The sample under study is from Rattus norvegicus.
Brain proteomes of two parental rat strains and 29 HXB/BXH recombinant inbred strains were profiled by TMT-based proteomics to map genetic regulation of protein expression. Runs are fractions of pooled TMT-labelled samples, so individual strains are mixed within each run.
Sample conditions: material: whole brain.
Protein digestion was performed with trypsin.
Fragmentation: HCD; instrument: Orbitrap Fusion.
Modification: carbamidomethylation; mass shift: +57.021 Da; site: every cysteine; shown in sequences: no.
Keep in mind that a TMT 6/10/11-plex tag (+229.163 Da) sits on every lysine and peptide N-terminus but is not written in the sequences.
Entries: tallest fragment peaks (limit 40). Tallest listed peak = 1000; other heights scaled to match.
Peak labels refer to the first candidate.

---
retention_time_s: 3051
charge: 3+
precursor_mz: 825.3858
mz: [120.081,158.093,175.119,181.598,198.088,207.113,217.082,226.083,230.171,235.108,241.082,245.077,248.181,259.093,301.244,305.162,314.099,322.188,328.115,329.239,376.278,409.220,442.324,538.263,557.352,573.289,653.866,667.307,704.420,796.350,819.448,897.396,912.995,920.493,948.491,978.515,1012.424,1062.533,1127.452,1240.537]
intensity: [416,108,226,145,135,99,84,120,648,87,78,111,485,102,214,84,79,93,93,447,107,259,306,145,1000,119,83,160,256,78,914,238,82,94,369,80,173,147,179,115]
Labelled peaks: 120.081 -> Imm-F, 158.093 -> y(1)-NH3, 175.119 -> y(1), 207.113 -> internal-SF-CO, 217.082 -> internal-DT, 230.171 -> whole tag, 235.108 -> internal-SF, 241.082 -> internal-EE-H2O, 245.077 -> internal-DE, 259.093 -> internal-EE, 301.244 -> a(1), 305.162 -> y(2)-NH3, 322.188 -> y(2), 329.239 -> b(1), 409.220 -> y(3), 442.324 -> b(2), 538.263 -> y(4), 557.352 -> b(3), 667.307 -> y(5), 704.420 -> b(4), 796.350 -> y(6), 819.448 -> b(5), 897.396 -> y(7), 920.493 -> a(6), 948.491 -> b(6), 1012.424 -> y(8), 1062.533 -> b(7), 1127.452 -> y(9), 1240.537 -> y(10)
Leading candidate: VIDFDENTALDDTEEESFR (confidence 0.99)
Molecular formula: C103[13C]4H161N24[15N]O42; Monoisotopic mass: 2473.1335 Da; Precursor mass error: +0.8 ppm; Explained intensity: 83%; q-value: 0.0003; Taxon: Rattus norvegicus